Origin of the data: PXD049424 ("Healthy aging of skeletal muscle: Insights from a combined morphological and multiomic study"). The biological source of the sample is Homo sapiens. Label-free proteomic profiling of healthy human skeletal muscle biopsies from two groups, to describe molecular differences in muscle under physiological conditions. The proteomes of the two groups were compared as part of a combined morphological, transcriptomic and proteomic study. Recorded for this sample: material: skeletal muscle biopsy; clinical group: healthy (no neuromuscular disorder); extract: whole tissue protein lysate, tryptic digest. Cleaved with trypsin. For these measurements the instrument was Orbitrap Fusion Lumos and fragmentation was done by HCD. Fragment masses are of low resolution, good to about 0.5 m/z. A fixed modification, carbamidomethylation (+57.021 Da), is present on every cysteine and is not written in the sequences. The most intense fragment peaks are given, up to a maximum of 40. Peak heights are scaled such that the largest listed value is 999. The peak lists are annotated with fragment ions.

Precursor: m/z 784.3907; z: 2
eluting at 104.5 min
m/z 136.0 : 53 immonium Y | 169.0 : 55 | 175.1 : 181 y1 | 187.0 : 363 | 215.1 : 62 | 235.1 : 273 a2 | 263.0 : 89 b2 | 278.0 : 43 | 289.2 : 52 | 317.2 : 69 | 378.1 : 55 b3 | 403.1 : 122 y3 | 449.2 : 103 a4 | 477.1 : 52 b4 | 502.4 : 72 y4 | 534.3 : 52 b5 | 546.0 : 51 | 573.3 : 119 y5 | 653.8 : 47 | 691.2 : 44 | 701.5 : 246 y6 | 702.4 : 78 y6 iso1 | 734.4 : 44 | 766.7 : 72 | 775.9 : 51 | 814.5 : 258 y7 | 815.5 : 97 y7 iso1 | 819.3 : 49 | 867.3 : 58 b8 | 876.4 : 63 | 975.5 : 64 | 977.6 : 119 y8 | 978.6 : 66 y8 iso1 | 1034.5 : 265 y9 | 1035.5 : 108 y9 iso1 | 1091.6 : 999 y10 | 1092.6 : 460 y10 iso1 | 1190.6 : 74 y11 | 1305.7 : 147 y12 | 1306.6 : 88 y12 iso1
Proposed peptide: DFN(+0.98)VGGYIQAVLDR, probability 0.99
Modified residues: deamidation on N3; Molecular formula: C70H106N18O23; Theoretical neutral mass: 1566.7678 Da; Intensity explained: 79%; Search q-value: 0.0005; Order taken from the database: D1-F2, L12-D13